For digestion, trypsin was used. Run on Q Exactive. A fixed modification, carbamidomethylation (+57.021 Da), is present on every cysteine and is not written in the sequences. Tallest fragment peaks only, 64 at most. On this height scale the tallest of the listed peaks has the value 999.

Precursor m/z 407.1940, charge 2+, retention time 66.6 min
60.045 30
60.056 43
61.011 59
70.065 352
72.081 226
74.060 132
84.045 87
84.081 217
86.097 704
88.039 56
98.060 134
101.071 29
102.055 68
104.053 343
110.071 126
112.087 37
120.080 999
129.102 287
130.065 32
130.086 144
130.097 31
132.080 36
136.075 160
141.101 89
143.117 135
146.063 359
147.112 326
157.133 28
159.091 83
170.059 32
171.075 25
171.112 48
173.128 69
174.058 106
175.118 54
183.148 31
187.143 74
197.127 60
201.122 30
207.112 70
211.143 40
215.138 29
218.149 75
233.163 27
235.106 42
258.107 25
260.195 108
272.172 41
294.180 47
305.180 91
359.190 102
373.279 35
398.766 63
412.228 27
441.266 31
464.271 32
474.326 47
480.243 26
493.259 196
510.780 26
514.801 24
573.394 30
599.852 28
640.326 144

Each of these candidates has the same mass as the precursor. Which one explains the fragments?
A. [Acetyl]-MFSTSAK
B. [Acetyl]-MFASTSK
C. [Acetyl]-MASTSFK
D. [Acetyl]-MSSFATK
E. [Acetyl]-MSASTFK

(A)
The number of matched b and y ions is 6 for A, 4 for B, 4 for C, 3 for D and 4 for E.

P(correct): 99%
Ion assignments: imm S 60.05; imm T 74.06; imm K-NH3 84.08; imm M 104.05; imm F 120.08; y1-H2O 129.10; y1-NH3 130.09; a1 146.06; y1 147.11; b1 174.06; y2-NH3 201.12; y2 218.15; y3 305.18; y5 493.26; y6 640.33